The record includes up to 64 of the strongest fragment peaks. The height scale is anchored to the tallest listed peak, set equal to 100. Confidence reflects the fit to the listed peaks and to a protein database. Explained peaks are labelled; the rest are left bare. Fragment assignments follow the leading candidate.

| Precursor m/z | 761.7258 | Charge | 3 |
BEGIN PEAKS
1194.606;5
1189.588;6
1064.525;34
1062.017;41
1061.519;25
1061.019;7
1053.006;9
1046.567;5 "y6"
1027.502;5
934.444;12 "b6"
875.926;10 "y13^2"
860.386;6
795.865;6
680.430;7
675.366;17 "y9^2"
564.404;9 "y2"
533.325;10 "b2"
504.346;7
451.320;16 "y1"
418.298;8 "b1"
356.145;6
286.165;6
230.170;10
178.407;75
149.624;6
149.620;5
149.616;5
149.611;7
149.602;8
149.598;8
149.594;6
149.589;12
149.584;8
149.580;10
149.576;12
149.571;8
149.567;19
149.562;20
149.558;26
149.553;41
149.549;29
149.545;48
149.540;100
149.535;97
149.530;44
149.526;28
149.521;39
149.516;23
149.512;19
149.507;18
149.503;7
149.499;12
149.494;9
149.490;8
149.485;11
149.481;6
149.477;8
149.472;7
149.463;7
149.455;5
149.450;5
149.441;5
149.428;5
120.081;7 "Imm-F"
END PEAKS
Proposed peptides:
#1 [TMTpro]-IDNDGDGFVTTEELK[TMTpro] with a sodium ion in place of a proton (+21.982 Da) (unlocalised): tentative, 40%

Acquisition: The biological material was derived from Homo sapiens. Digest: trypsin. Acquisition: HCD on Orbitrap Fusion Lumos.